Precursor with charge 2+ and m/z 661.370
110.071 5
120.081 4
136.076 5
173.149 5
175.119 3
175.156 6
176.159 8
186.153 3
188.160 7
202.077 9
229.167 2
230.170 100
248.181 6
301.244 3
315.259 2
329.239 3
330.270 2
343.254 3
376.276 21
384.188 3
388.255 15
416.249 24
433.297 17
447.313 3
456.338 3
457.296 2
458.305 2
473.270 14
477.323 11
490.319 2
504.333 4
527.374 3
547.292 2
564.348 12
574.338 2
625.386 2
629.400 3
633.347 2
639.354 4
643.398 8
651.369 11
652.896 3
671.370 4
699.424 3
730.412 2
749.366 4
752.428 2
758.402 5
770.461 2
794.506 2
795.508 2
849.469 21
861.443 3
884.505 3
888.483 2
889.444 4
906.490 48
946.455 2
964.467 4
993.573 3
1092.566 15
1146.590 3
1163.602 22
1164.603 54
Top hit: (tmt)-WGPTSMGK(tmt)
How sure: very strong, 99%
PTMs: a TMT 6/10/11-plex tag on the N-terminus and a TMT 6/10/11-plex tag on K8
Share of listed intensity explained: 52%
Backbone bonds with an ion: 6 of 7
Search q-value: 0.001
Observed mass: 1320.725 Da
Order not shown by the fragments: P3-T4
Peak assignments: 230.170 -> intact tag | 906.490 -> y7 | 416.249 -> b1 | 376.276 -> y1 | 849.469 -> y6 | 433.297 -> y2 | 388.255 -> a1 | 473.270 -> b2 | 651.369 -> y4 | 758.402 -> b5 | 889.444 -> b6 | 671.370 -> b4 | 861.443 -> a6 | 946.455 -> b7 | 888.483 -> y7-H2O | 730.412 -> a5

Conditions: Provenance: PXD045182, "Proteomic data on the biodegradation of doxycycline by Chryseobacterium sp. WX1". The sample under study is from Chryseobacterium sp. P567. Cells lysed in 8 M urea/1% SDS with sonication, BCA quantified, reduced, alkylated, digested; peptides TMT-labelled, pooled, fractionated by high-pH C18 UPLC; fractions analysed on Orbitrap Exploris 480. Sample details: strain: WX1; material: cells; time: 24 h; medium: doxycycline degradation medium. The sample was digested using trypsin. MS2 spectra: HCD, acquired on Orbitrap Exploris 480.